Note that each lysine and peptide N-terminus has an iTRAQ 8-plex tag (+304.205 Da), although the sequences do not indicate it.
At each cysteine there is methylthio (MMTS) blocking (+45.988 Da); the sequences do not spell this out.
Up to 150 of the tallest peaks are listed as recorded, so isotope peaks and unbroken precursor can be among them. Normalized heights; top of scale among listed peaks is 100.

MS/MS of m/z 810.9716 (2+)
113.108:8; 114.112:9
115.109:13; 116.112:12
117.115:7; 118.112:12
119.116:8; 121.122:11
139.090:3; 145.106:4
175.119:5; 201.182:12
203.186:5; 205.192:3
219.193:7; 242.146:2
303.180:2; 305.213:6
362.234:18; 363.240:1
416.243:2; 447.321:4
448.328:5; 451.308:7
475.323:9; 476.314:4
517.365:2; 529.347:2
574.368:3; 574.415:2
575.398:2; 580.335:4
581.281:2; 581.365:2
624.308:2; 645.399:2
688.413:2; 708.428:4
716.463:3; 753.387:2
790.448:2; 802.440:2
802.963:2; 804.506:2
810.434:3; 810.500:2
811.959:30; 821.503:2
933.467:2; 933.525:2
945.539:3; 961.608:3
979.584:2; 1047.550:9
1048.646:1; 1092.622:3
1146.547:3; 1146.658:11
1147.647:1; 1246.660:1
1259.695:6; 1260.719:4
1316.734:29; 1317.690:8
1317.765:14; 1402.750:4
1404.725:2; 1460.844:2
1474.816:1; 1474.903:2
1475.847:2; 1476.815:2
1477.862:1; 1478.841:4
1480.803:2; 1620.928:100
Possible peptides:
1) GIVNEQFLLQR: 0.99
Modified residues: only the fixed ones
Molecular formula: C66[13C]7H121N20[15N]O20
Monoisotopic mass: 1619.9302 Da
Error: -1.0 ppm
Explained intensity: 31%
Bond coverage: 8 of 10
Source protein: Very long-chain specific acyl-CoA dehydrogenase, mitochondrial (ACADVL, P49748)
Residues: 557-567
Species: Homo sapiens
Neutral mass: 1619.929 Da
Fragment ions: 175.12 [y1], 303.18 [y2], 529.35 [y4], 933.53 [y7], 1047.55 [y8], 1259.70 [y10], 362.23 [b1], 475.32 [b2], 945.54 [b6], 1092.62 [b7], 447.32 [a2], 305.21 [intact tag], 113.11 [reporter], 114.11 [reporter], 115.11 [reporter], 116.11 [reporter], 117.12 [reporter], 118.11 [reporter], 119.12 [reporter], 121.12 [reporter], 363.24 [b1 isotope]

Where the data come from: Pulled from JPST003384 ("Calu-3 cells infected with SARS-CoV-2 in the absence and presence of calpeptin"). The sample comes from Homo sapiens. Sample details: strain: Calu-3; material: cells. Protein cleavage by trypsin. The measurements were made on TripleTOF 5600.